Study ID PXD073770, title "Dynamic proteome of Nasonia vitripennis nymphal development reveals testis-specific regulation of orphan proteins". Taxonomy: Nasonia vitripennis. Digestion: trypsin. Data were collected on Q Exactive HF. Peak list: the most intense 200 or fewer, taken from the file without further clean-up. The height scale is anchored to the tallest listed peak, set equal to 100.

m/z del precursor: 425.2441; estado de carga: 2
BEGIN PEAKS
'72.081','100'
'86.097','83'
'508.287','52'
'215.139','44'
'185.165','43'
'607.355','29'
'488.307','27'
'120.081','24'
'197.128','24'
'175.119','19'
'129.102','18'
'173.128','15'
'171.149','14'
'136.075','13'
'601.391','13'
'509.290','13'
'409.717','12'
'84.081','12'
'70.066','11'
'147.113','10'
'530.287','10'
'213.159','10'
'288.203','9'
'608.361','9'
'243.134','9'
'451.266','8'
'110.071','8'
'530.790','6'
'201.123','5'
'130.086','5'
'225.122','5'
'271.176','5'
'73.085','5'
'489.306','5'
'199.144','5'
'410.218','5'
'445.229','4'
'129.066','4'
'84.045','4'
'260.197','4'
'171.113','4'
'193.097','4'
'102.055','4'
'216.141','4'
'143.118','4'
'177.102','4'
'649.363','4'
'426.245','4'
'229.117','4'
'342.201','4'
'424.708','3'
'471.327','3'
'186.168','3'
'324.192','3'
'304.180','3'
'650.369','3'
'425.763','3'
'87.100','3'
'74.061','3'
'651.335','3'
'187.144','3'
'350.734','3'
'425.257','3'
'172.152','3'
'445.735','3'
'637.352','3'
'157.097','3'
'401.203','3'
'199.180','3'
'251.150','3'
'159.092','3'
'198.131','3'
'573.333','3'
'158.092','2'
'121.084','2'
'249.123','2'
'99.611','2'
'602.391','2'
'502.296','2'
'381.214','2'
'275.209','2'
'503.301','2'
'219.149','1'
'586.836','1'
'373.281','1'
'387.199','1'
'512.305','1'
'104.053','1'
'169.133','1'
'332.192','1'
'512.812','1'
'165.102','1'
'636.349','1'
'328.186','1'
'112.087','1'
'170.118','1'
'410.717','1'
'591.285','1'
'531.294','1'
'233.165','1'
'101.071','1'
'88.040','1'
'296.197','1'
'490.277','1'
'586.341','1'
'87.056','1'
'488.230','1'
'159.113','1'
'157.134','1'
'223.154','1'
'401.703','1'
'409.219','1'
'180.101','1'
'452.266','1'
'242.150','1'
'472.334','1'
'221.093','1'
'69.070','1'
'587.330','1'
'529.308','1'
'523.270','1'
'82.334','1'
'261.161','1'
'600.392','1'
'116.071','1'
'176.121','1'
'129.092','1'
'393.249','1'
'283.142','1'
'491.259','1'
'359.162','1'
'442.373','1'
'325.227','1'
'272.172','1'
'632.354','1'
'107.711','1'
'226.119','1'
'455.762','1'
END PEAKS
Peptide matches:
1. EIVGYLR (99%)
Chemical formula: C39H64N10O11
Precursor mass error: -2.3 ppm
Matched intensity: 58%
Protein match: Sarcosine dehydrogenase (A0A7M7H5V6)
Organism: Nasonia vitripennis
Precursor neutral mass: 848.474 Da
Labelled peaks: 175.12 y1, 288.20 y2, 451.27 y3, 508.29 y4, 607.36 y5, 304.18 y5²⁺, 243.13 b2, 342.20 b3, 158.09 y1-NH3, 271.18 y2-NH3, 490.28 y4-H2O, 491.26 y4-NH3, 225.12 b2-H2O, 324.19 b3-H2O, 381.21 b4-H2O, 102.06 a1, 215.14 a2, 129.10 internal VG-CO, 157.10 internal VG, 185.17 internal IV-CO, 193.10 internal GY-CO, 213.16 internal IV, 221.09 internal GY, 72.08 imm. V, 84.05 imm. E-H2O, 86.10 imm. L/I, 112.09 imm. R-NH3, 136.08 imm. Y, 73.09 imm. V 13C, 87.10 imm. L/I 13C, 176.12 y1 13C, 186.17 internal IV-CO 13C, 216.14 a2 13C, 452.27 y3 13C, 509.29 y4 13C, 608.36 y5 13C